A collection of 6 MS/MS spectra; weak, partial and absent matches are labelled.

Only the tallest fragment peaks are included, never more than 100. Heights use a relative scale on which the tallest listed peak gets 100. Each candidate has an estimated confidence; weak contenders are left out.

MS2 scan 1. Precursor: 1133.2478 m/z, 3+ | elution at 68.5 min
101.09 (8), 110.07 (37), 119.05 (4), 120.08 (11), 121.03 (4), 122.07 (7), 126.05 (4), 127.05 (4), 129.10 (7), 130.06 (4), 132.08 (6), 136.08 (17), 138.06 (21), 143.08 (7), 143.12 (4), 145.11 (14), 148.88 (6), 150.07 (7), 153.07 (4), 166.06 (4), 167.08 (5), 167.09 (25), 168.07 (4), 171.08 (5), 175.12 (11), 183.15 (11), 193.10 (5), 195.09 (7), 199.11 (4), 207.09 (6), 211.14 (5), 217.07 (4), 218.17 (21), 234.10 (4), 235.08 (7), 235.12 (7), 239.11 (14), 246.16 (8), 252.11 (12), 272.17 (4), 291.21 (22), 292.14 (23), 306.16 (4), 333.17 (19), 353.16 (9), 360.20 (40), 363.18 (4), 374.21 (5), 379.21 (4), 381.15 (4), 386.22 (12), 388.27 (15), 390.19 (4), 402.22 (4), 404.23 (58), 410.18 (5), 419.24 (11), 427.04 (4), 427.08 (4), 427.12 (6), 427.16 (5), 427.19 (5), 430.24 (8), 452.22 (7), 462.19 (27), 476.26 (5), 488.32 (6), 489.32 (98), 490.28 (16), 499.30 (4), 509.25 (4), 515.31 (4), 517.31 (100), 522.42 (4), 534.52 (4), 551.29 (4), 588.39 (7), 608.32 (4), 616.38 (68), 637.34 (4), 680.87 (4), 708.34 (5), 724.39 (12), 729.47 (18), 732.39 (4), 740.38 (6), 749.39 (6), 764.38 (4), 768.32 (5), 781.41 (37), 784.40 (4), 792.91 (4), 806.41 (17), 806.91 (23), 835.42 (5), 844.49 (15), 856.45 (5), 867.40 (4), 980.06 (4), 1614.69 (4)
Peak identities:
175.12 → y1 +R
306.16 → y2 +M
419.24 → y3 +I
490.28 → y4 +A
781.41 → y6 +PH[Carbamidomethyl]
246.16 → b1 +[iTRAQ4plex]-T
404.23 → b3 +TG
517.31 → b4 +I
616.38 → b5 +V
729.47 → b6 +L
844.49 → b7 +D
749.39 → b14++
806.41 → b15++ +N
402.22 → y3-NH3
764.38 → y6-NH3
835.42 → y14-H2O++
386.22 → b3-H2O
499.30 → b4-H2O
740.38 → b14-H2O++
218.17 → a1
489.32 → a4
588.39 → a5
183.15 → internal PI-CO
211.14 → internal PI
239.11 → internal TH
252.11 → internal HN
292.14 → internal PH[Carbamidomethyl]
353.16 → internal THN
363.18 → internal PH[Carbamidomethyl]A
374.21 → internal PIY
379.21 → internal H[Carbamidomethyl]AI
452.22 → internal VTHN
476.26 → internal ALPH[Carbamidomethyl]
110.07 → Imm-H
136.08 → Imm-Y
145.11 → whole tag
806.91 → b15++ 13C
Sequences that fit:
- [iTRAQ4plex]-TTGIVLDSGDGVTHNVPIYEGYALPH[Carbamidomethyl]AIMR (0.35)

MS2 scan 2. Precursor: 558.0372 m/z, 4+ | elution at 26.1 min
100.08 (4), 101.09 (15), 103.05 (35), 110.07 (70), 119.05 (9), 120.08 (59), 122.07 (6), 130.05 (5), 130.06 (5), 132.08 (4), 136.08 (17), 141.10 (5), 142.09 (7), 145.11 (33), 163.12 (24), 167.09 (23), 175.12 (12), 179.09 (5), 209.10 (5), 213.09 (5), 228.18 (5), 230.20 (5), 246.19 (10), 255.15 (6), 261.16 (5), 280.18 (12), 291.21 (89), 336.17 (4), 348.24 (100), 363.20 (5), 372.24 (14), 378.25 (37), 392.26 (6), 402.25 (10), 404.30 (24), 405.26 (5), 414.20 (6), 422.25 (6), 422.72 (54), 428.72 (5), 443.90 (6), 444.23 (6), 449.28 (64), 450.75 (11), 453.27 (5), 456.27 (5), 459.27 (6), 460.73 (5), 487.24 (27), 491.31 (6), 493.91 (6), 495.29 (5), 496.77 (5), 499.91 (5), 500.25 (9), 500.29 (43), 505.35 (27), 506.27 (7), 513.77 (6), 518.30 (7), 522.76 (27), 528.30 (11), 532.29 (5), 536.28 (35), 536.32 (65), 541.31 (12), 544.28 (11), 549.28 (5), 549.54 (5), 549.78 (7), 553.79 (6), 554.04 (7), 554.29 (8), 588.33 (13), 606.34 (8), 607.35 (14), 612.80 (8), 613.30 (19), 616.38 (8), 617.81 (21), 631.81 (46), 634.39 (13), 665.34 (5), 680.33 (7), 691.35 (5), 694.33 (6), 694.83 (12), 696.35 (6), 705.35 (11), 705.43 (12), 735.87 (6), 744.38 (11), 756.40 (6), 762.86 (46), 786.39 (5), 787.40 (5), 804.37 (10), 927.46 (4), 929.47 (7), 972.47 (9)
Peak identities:
291.21 → y1 +K[iTRAQ4plex]
404.30 → y2 +I
505.35 → y3 +T
634.39 → y4 +E
705.43 → y5 +A
372.24 → b2 +[iTRAQ4plex]-LN
606.34 → b4 +FS
612.80 → b9++
694.33 → b10++ +Y
762.86 → b11++ +H
616.38 → y4-H2O
588.33 → b4-H2O
363.20 → b5-H2O++
230.20 → a1
491.31 → a3
553.79 → parent-NH3++++
110.07 → Imm-H
120.08 → Imm-F
136.08 → Imm-Y
145.11 → whole tag
554.04 → parent-NH3++++ 13C
554.29 → parent-NH3++++ 13C2
Sequences that fit:
- [iTRAQ4plex]-LNFSHGTH[Carbamidomethyl]EYHAETIK[iTRAQ4plex] (0.30)
- [iTRAQ4plex]-LNFSH[Carbamidomethyl]GTHEYHAETIK[iTRAQ4plex] (0.30)
- [iTRAQ4plex]-LNFSHGTHE[Carbamidomethyl]YHAETIK[iTRAQ4plex] (0.10)
The peaks do not settle the modification site.

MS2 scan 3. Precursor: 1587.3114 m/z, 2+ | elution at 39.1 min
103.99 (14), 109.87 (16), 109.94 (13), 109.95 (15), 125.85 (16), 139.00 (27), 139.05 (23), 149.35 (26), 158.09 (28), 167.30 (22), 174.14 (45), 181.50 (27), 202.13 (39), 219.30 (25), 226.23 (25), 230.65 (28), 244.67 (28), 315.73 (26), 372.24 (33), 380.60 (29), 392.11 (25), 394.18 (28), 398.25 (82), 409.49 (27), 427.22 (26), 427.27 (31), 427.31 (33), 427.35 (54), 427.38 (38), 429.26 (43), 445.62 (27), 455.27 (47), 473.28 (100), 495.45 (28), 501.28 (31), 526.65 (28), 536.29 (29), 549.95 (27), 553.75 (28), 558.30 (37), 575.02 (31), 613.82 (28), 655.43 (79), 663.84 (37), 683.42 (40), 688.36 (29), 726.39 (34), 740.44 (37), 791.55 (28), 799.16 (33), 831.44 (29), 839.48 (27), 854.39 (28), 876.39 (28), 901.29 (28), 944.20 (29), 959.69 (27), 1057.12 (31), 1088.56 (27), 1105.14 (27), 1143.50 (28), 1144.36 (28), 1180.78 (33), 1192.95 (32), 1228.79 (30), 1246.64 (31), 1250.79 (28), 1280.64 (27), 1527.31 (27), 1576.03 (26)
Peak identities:
501.28 → y5
558.30 → y6 +G
726.39 → y8 +PA
202.13 → b1 +[iTRAQ4plex]-G
473.28 → b4 +LTG
683.42 → b6 +PI
740.44 → b7 +G
158.09 → y1-NH3
398.25 → b3-H2O
455.27 → b4-H2O
174.14 → a1
655.43 → a6
Sequences that fit:
- [iTRAQ4plex]-GLTGPIGP[Oxidation]P[Oxidation]GPAGAP[Oxidation]GDK[iTRAQ4plex]GESGPSGPAGPTGAR (0.10)
- [iTRAQ4plex]-GLTGPIGPP[Oxidation]GP[Oxidation]AGAP[Oxidation]GDK[iTRAQ4plex]GESGPSGPAGPTGAR (0.10)
- [iTRAQ4plex]-GLTGPIGPP[Oxidation]GPAGAP[Oxidation]GDK[iTRAQ4plex]GESGP[Oxidation]SGPAGPTGAR (0.10)
The peaks do not settle the modification site.

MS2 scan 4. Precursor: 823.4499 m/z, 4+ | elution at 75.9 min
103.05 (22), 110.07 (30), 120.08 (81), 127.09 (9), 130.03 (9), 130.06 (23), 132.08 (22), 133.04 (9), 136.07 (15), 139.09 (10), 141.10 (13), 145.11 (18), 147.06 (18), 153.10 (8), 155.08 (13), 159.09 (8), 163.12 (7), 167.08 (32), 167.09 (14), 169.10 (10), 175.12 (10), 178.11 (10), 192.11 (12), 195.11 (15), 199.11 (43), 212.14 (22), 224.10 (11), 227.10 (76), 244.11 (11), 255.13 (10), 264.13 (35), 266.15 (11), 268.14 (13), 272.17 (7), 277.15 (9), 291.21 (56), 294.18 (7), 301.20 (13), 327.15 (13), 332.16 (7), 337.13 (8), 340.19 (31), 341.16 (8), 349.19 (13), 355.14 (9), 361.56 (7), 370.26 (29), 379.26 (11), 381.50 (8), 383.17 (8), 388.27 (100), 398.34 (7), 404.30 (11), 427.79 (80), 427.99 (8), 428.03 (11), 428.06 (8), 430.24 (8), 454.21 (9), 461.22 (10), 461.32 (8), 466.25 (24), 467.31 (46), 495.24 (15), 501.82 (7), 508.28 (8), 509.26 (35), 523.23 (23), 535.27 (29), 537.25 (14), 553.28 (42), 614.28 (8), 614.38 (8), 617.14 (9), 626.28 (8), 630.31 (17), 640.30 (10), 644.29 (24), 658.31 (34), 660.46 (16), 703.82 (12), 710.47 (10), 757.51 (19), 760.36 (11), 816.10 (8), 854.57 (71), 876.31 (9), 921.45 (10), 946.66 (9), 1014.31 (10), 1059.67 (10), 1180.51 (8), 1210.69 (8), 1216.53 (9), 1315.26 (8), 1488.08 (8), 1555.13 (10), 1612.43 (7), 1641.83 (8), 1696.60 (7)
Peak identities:
291.21 → y1 +K[iTRAQ4plex]
388.27 → y2 +P
660.46 → y3 +K[iTRAQ4plex]
757.51 → y4 +P
379.26 → y4++
854.57 → y5 +P
427.79 → y5++
192.11 → b2++ +[iTRAQ4plex]-TH
658.31 → b4 +TC[Propionamide]
703.82 → b11++
760.36 → b12++ +L
370.26 → y2-H2O
466.25 → b3-H2O
640.30 → b4-H2O
630.31 → a4
266.15 → internal PAP
340.19 → internal PEL
355.14 → internal PPC[Carbamidomethyl]
467.31 → internal PPK[iTRAQ4plex]
523.23 → internal PPC[Carbamidomethyl]PA
614.38 → internal FPPK[iTRAQ4plex]
110.07 → Imm-H
120.08 → Imm-F
133.04 → Imm-C(cam)
145.11 → whole tag
Sequences that fit:
- [iTRAQ4plex]-THTC[Propionamide]PPC[Carbamidomethyl]PAPELLGGPSVFLFPPK[iTRAQ4plex]PK[iTRAQ4plex] (0.40)

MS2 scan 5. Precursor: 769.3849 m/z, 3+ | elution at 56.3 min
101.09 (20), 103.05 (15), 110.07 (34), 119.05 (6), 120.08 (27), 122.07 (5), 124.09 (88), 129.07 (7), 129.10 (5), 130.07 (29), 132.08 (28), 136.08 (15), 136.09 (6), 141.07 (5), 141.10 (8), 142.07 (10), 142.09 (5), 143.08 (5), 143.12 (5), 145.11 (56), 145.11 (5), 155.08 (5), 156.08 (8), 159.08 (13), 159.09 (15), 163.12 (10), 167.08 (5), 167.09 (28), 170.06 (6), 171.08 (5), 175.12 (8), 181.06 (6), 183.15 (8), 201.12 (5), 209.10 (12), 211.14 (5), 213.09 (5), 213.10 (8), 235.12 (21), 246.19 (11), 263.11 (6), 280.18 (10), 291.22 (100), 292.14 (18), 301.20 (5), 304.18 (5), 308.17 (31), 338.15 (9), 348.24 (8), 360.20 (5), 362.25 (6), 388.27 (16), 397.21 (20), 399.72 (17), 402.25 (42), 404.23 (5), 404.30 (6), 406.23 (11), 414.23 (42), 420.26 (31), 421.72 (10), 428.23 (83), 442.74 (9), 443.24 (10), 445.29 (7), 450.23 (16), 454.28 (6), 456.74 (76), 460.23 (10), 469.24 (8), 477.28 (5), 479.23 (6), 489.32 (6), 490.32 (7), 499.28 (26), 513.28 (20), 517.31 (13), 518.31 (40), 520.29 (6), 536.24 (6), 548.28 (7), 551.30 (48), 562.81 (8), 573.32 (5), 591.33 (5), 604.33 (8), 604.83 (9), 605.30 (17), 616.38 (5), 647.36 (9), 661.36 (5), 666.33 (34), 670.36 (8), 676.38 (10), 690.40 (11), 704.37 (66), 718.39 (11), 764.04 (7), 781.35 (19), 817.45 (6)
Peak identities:
291.22 → y1 +K[iTRAQ4plex]
420.26 → y2 +E
551.30 → y3 +M
666.33 → y4 +D
781.35 → y5 +D
308.17 → b1 +[iTRAQ4plex]-Y
518.31 → b3 +PI
704.37 → b4 +E[Carbamidomethyl]
562.81 → b8++
670.36 → b10++ +TN
402.25 → y2-H2O
604.33 → b9-H2O++
661.36 → b10-H2O++
280.18 → a1
490.32 → a3
676.38 → a4
397.21 → internal PIE[Carbamidomethyl]
110.07 → Imm-H
136.08 → Imm-Y
159.09 → Imm-W
145.11 → whole tag
604.83 → b9-H2O++ 13C
Sequences that fit:
- [iTRAQ4plex]-YPIE[Carbamidomethyl]HGIITNWDDMEK[iTRAQ4plex] (0.65)
- [iTRAQ4plex]-YPIEH[Carbamidomethyl]GIITNWDDMEK[iTRAQ4plex] (0.10)
The peaks do not settle the modification site.

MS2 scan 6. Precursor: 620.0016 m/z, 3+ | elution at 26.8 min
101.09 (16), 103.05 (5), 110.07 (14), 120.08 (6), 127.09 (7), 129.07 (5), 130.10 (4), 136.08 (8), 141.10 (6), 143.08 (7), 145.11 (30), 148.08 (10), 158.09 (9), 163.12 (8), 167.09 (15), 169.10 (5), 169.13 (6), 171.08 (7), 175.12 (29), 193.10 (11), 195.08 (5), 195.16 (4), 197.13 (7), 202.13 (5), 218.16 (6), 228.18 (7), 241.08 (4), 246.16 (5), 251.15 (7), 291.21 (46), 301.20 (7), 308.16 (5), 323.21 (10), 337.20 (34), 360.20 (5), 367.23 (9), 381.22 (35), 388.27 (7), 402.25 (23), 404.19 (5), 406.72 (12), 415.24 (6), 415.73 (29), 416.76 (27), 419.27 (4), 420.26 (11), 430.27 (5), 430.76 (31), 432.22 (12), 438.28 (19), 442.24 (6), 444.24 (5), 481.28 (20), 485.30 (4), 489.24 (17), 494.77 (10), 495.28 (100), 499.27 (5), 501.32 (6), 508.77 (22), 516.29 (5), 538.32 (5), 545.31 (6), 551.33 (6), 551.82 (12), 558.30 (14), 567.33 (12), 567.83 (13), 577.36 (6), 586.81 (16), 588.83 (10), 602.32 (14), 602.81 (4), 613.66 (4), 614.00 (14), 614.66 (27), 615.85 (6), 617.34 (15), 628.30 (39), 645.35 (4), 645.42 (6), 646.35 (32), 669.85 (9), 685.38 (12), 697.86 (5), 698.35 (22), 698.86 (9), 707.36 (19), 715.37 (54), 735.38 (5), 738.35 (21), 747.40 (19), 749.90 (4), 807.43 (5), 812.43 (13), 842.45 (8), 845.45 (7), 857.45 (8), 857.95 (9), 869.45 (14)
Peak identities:
175.12 → y1 +R
404.19 → y3 +ND
628.30 → y5 +E[Dehydrated]L
869.45 → y7 +LQ
685.38 → y10++ +K[iTRAQ4plex]VE
749.90 → y11++ +E
246.16 → b1 +[iTRAQ4plex]-T
360.20 → b2 +N
489.24 → b3 +E
381.22 → b4++ +K[iTRAQ4plex]
430.76 → b5++ +V
495.28 → b6++ +E
551.82 → b7++ +L
615.85 → b8++ +Q
842.45 → b12++
158.09 → y1-NH3
738.35 → y6-H2O
218.16 → a1
614.00 → parent-H2O+++
501.32 → internal EK[iTRAQ4plex]V
516.29 → internal NEK[iTRAQ4plex]
145.11 → whole tag
Sequences that fit:
- [iTRAQ4plex]-TNEK[iTRAQ4plex]VELQE[Dehydrated]LNDR (0.50)
- [iTRAQ4plex]-TNEK[iTRAQ4plex]VELQELND[Dehydrated]R (0.35)
The peaks do not settle the modification site.

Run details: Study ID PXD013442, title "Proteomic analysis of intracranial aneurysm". The sample was obtained from Homo sapiens. The study examines the proteomic basis of intracranial aneurysm formation, rupture and subsequent cerebral vasospasm. Pooled brain vessel tissue and serum from three patient subgroups with intracranial aneurysm and a control group without cerebrovascular disorder were compared by iTRAQ labelling, with each run holding all four groups. Sample details: material: brain vessel tissue; groups in itraq mix: control and three intracranial aneurysm subgroups (pooled). Digestion protease: trypsin. Spectra were acquired by HCD fragmentation; the instrument was LTQ Orbitrap.